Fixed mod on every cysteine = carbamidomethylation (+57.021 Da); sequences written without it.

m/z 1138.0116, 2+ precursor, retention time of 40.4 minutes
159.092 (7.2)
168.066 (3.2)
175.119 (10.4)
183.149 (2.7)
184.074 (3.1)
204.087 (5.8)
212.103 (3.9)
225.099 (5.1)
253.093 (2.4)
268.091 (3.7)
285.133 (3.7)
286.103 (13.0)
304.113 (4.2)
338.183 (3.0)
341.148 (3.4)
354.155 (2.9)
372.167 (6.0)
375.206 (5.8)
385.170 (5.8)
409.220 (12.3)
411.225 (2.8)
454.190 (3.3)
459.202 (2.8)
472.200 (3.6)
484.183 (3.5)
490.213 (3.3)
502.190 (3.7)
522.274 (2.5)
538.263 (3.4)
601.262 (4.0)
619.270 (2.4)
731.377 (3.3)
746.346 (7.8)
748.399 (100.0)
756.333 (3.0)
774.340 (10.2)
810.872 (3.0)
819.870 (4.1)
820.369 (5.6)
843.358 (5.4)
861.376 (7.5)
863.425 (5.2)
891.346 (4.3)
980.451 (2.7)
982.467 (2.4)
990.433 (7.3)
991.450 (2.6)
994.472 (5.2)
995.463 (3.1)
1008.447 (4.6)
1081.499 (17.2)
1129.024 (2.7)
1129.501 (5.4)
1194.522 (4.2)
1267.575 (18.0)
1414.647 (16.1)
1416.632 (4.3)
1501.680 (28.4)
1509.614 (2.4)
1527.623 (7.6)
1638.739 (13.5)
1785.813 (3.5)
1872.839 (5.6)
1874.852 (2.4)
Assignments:
y1: 175.119
y2: 338.183
y3: 409.220
y4: 538.263
y6: 748.399
y7: 863.425
y8: 994.472
y9: 1081.499
y10: 1267.575
y11: 1414.647
y12: 1501.680
y13: 1638.739
y13++: 819.870
y14: 1785.813
y15: 1872.839
b3: 304.113
b5: 490.213
b7: 774.340
b8: 861.376
b9: 1008.447
b10: 1194.522
b13: 1527.623
y6-NH3: 731.377
y13-H2O++: 810.872
b3-H2O: 286.103
b4-H2O: 385.170
b5-H2O: 472.200
b6-H2O: 619.270
b7-H2O: 756.333
b8-H2O: 843.358
b9-H2O: 990.433
b13-H2O: 1509.614
a7: 746.346
a9: 980.451
parent-NH3++: 1129.501
internal-HS: 225.099
internal-FH: 285.133
internal-SFH-H2O: 354.155
internal-SFH: 372.167
internal-PIEA: 411.225
internal-SFHS: 459.202
immonium W: 159.092
y13++ M+1: 820.369
Best candidate: DSTVSFHSFWSMDPIEAYR (almost certain, 99%)
Mass error: +1.5 ppm
Share of listed intensity explained: 84%
Protein match: Fringe-like glycosyltransferase domain-containing protein (M513_05571, A0A085M8V9)
Location: 802-820
Taxon: Trichuris suis
Observed mass: 2274.009 Da

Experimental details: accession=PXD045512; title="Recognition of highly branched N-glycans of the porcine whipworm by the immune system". The analysed material came from Trichuris suis. Proteins were digested with trypsin. Spectrometer: Q Exactive.